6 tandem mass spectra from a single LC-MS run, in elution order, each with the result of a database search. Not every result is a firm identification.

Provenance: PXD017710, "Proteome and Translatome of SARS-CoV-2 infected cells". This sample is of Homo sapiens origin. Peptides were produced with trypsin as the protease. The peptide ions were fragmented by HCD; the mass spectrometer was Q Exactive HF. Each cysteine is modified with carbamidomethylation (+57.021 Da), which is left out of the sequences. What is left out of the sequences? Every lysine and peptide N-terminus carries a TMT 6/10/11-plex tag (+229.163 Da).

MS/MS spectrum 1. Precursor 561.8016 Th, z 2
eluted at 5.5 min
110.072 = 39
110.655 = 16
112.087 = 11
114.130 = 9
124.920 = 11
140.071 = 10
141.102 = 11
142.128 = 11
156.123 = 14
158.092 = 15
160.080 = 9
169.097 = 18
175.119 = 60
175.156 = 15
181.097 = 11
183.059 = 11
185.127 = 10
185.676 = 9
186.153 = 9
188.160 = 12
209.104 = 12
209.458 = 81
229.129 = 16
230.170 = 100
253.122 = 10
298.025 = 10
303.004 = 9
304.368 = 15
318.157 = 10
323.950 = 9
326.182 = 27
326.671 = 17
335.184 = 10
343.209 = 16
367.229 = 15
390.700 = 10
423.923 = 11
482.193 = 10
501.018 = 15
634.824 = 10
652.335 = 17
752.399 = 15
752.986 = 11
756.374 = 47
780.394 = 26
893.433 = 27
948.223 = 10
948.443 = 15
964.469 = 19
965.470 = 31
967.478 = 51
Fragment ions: immonium H = 110.072 | immonium R-NH3 = 112.087 | y1-NH3 = 158.092 | y1 = 175.119 | y2-NH3 = 229.129 | cleaved tag = 230.170 | b4-NH3²⁺ = 318.157 | y3-NH3 = 326.182 | b4²⁺ = 326.671 | y3 = 343.209 | b1 = 367.229 | b5²⁺ = 390.700 | b4 = 652.335 | a5 = 752.399 | y7 = 756.374 | b5 = 780.394
Proposed peptides:
1) HGNNQPAR	0.85
Calculated mass: 1121.5893 Da
Share of listed intensity explained: 45%
Backbone bonds with an ion: 4 of 7
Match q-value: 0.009

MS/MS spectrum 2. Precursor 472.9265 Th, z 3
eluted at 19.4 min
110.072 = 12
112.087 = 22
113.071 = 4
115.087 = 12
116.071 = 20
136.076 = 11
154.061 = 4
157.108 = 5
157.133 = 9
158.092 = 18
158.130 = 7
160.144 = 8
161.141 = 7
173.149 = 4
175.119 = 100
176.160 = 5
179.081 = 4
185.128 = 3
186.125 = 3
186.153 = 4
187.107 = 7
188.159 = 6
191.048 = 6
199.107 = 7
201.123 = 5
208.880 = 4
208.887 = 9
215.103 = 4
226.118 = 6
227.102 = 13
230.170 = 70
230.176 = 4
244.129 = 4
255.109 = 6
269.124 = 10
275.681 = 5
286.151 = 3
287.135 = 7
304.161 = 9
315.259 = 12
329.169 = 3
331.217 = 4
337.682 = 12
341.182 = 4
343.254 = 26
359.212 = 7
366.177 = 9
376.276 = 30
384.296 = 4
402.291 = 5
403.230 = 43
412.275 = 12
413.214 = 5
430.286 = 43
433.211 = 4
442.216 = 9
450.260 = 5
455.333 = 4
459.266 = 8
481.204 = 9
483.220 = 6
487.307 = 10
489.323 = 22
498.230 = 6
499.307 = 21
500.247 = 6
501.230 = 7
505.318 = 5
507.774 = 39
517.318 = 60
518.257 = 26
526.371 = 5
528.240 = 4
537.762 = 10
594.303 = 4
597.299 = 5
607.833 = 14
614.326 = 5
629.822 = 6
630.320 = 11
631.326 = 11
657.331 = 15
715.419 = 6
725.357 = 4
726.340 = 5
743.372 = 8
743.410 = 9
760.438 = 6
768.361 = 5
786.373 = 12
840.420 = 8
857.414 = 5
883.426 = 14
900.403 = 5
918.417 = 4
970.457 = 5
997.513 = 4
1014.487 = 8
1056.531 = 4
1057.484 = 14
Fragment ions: immonium R-NH3 = 112.087 | y1-H2O = 157.108 | y1-NH3 = 158.092 | y1 = 175.119 | internal DV-CO = 187.107 | internal PE-CO = 199.107 | internal DV = 215.103 | internal PE = 227.102 | cleaved tag = 230.170 | y2-H2O = 286.151 | y2-NH3 = 287.135 | y2 = 304.161 | a1 = 315.259 | y5-NH3²⁺ = 329.169 | y5²⁺ = 337.682 | b1 = 343.254 | a2 = 402.291 | y3 = 403.230 | b2-H2O = 412.275 | b2 = 430.286 | y7-NH3²⁺ = 442.216 | b6²⁺ = 450.260 | a3 = 489.323 | internal PERD = 498.230 | b3-H2O = 499.307 | y4-H2O = 500.247 | y4-NH3 = 501.230 | b7²⁺ = 507.774 | b3 = 517.318 | y4 = 518.257 | y9²⁺ = 537.762 | internal PERDV = 597.299 | y5-NH3 = 657.331 | a5 = 715.419 | internal PERDVE = 726.340 | b5 = 743.410 | y6-NH3 = 786.373 | y7-NH3 = 883.426 | y8-NH3 = 970.457 | b7-NH3 = 997.513 | y9-NH3 = 1057.484
Proposed peptides:
1) LSSPERDVER	0.99
Calculated mass: 1415.7571 Da
Share of listed intensity explained: 64%
Backbone bonds with an ion: 8 of 9
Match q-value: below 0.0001

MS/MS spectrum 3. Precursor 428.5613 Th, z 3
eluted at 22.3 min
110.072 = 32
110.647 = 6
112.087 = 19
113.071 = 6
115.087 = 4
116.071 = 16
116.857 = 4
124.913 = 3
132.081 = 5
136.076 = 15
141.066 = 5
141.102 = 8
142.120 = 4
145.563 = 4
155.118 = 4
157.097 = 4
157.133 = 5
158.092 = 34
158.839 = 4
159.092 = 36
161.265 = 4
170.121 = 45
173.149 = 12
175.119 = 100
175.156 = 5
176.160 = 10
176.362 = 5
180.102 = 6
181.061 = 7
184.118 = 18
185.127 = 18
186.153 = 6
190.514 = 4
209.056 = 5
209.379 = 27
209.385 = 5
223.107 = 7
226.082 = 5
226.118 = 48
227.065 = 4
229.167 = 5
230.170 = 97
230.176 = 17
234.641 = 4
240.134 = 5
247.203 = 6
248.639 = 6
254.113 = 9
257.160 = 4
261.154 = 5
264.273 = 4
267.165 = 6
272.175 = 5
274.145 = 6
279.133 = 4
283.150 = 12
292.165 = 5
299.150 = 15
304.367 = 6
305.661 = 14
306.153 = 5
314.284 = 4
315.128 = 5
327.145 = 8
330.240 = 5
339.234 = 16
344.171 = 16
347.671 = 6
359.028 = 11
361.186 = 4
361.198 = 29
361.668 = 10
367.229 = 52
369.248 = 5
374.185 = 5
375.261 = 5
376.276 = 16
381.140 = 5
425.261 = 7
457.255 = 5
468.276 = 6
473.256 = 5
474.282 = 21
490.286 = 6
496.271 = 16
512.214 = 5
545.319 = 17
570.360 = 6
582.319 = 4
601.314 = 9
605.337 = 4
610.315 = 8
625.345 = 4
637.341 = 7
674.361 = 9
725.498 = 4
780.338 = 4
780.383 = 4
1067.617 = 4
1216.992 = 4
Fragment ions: immonium H = 110.072 | immonium R-NH3 = 112.087 | y1-NH3 = 158.092 | immonium W = 159.092 | y1 = 175.119 | b1²⁺ = 184.118 | cleaved tag = 230.170 | b2²⁺ = 248.639 | b3²⁺ = 305.661 | internal NEA = 315.128 | a1 = 339.234 | y2-NH3 = 344.171 | y2 = 361.198 | b4-NH3²⁺ = 361.668 | b1 = 367.229 | y3-NH3 = 457.255 | a2 = 468.276 | y3 = 474.282 | b2 = 496.271 | y4 = 545.319 | a3 = 582.319 | b3 = 610.315 | y5 = 674.361
Proposed peptides:
1) HENEALWR	0.99
Calculated mass: 1282.6621 Da
Share of listed intensity explained: 49%
Backbone bonds with an ion: 7 of 7
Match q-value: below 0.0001

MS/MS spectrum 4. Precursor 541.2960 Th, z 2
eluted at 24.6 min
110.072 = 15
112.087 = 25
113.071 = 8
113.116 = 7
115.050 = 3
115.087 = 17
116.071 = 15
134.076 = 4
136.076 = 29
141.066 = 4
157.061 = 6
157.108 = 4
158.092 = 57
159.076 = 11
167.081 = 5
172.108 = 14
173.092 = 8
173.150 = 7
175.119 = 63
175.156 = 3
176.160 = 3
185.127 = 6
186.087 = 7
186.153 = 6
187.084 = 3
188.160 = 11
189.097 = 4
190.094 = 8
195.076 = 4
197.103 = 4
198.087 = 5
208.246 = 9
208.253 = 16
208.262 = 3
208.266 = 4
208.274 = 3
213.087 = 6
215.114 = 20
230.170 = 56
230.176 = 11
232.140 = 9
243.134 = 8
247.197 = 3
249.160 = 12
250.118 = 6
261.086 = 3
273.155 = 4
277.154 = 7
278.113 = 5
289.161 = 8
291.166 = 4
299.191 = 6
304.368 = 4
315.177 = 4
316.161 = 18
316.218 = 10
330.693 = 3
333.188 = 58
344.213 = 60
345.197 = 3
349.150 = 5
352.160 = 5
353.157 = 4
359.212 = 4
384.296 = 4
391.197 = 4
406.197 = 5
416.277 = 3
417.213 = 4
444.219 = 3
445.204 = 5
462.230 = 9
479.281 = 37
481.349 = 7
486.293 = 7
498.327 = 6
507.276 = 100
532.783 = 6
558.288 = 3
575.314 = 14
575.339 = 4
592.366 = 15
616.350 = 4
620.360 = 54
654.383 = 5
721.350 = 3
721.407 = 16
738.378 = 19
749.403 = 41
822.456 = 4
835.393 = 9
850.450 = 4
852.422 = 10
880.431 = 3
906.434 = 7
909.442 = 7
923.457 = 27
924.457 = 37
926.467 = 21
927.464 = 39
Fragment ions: immonium R-NH3 = 112.087 | immonium Y = 136.076 | internal TG-H2O = 141.066 | y1-H2O = 157.108 | y1-NH3 = 158.092 | internal TG = 159.076 | y1 = 175.119 | y2-NH3 = 215.114 | cleaved tag = 230.170 | y2 = 232.140 | internal LE = 243.134 | internal YL-CO = 249.160 | internal YL = 277.154 | y3-H2O = 315.177 | y3-NH3 = 316.161 | a1 = 316.218 | y3 = 333.188 | b1 = 344.213 | internal YLE = 406.197 | y4-H2O = 444.219 | y4-NH3 = 445.204 | y4 = 462.230 | a2 = 479.281 | b2 = 507.276 | parent-NH3²⁺ = 532.783 | y5-NH3 = 558.288 | y5 = 575.314 | a3 = 592.366 | b3 = 620.360 | y6-NH3 = 721.350 | a4 = 721.407 | y6 = 738.378 | b4 = 749.403 | a5 = 822.456 | b5 = 850.450
Proposed peptides:
1) NYLETGR	0.99
Calculated mass: 1080.5767 Da
Share of listed intensity explained: 62%
Backbone bonds with an ion: 6 of 6
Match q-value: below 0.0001

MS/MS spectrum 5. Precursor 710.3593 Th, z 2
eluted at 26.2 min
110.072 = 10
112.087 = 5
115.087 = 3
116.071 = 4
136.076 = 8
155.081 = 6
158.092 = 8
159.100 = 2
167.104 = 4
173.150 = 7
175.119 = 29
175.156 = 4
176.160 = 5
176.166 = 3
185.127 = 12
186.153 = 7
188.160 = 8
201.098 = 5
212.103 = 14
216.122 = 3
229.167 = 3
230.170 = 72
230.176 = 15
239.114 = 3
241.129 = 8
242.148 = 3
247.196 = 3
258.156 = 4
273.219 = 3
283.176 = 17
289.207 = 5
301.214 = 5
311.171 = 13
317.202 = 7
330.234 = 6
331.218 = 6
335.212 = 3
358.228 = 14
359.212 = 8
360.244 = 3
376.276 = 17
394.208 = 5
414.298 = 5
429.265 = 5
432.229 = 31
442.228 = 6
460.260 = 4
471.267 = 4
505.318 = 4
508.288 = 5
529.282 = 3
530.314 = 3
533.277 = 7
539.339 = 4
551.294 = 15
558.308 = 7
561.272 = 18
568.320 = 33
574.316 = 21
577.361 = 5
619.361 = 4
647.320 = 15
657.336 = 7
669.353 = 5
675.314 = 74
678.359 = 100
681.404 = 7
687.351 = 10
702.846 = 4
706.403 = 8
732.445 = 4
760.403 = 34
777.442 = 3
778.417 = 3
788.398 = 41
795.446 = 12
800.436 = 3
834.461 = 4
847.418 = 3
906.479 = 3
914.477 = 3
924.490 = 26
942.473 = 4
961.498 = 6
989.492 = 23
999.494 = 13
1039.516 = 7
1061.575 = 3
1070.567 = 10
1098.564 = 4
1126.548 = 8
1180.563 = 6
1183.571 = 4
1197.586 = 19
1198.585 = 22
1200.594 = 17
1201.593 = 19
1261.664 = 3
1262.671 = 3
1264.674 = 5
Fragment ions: immonium R-NH3 = 112.087 | y1-NH3 = 158.092 | y1 = 175.119 | internal PGG = 212.103 | cleaved tag = 230.170 | y2-CH4SO = 258.156 | a1 = 289.207 | internal PGGV = 311.171 | b1 = 317.202 | b2 = 432.229 | y5-CH4SO = 471.267 | a3 = 533.277 | b3 = 561.272 | y6-CH4SO = 568.320 | a4 = 647.320 | b4 = 675.314 | parent-CH4SO²⁺ = 678.359 | y7-CH4SO = 681.404 | a5 = 760.403 | b5 = 788.398 | y8-CH4SO = 795.446 | a7 = 914.477 | y9-CH4SO = 924.490 | b7 = 942.473 | b8 = 999.494 | y10-CH4SO = 1039.516 | a9 = 1070.567 | b9 = 1098.564
Proposed peptides:
1) SDENIPGGVM[Oxidation]R	0.99
Calculated mass: 1418.7027 Da
Share of listed intensity explained: 55%
Backbone bonds with an ion: 9 of 10
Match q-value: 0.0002

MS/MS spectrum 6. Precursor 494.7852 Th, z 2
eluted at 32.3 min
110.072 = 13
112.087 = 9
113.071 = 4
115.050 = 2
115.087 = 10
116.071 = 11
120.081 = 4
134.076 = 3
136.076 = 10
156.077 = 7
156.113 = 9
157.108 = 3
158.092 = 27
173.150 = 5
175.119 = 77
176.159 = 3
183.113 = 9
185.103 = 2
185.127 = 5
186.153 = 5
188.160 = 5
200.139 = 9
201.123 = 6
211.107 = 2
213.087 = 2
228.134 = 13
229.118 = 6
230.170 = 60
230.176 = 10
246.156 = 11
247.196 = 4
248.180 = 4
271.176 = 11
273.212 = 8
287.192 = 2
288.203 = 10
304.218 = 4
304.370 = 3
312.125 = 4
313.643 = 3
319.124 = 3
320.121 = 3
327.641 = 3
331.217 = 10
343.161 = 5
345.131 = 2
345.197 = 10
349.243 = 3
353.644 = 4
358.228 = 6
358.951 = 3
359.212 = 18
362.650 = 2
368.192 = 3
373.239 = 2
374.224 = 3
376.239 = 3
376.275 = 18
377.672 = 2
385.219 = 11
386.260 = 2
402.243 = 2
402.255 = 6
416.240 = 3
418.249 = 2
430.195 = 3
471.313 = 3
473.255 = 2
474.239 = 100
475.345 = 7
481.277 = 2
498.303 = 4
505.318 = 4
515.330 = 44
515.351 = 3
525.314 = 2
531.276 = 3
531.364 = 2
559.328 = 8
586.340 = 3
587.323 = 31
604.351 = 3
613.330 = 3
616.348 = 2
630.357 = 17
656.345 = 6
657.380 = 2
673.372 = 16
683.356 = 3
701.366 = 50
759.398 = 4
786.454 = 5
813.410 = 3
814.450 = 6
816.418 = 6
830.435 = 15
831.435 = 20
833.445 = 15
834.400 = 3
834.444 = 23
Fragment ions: immonium R-NH3 = 112.087 | y1-H2O = 157.108 | y1-NH3 = 158.092 | y1 = 175.119 | internal AL = 185.127 | internal GVA = 228.134 | cleaved tag = 230.170 | y2-NH3 = 271.176 | y2 = 288.203 | a1 = 331.217 | internal DGVA = 343.161 | b1 = 359.212 | b2 = 474.239 | y5-NH3 = 498.303 | y5 = 515.330 | y6-NH3 = 613.330 | y6 = 630.357 | a5 = 673.372 | b5-H2O = 683.356 | b5 = 701.366 | a6 = 786.454 | b6 = 814.450
Proposed peptides:
1) EDGVALR	0.50